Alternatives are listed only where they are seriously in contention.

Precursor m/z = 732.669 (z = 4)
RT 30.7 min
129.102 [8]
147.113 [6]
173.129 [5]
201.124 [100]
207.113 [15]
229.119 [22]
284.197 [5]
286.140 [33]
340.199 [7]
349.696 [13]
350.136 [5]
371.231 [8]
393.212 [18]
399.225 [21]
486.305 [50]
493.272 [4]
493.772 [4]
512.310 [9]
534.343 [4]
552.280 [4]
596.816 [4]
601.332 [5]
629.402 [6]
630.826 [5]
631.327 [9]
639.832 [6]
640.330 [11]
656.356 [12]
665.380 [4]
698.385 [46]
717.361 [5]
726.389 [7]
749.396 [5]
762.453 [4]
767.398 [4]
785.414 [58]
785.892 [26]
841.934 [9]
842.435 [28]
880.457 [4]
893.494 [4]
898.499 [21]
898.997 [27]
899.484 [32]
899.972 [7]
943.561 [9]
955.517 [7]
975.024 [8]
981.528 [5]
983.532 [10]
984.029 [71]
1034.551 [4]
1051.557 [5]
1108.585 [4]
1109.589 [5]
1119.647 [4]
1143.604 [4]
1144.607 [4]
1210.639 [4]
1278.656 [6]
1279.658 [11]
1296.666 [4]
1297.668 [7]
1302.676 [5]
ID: SFDVNKPGSEIKDLKGGVIGGSIIQGALK
Reliability: possible, 60%
Other candidates: none found
Measured neutral mass: 2926.647 Da
Explained peaks:
| m/z | ion |
|---|---|
| 984.03 | b19-H2O^2 |
| 207.11 | a2 |
| 943.56 | y10 |
| 129.10 | y1-H2O |
| 371.23 | y4-NH3 |
| 629.40 | y6 |
| 147.11 | y1 |
| 1302.68 | b12 |
| 350.14 | b3 |
Probable co-eluting peptide: DIGLIIHMSAGTSISPDPNKK (3+), giving b2 229.12, b3 286.14, b4 399.23, y4 486.31, b5 512.31, y5 601.33, y6 698.39, b7 762.45, y7 785.41, b8 893.49, y8 898.50, b10 1051.56, b11 1108.59, y11 1143.60, b13 1296.67

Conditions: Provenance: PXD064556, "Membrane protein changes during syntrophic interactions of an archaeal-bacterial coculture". Species in the dataset: Nitratidesulfovibrio vulgaris str. Hildenborough and Methanococcus maripaludis S2. Sample conditions: treatment: monoculture; material: whole cells; medium: CCMA medium, anaerobic, 37 °C; time: stationary phase. Peptides were produced with trypsin as the protease. Spectra from Orbitrap Exploris 480, fragmentation method HCD.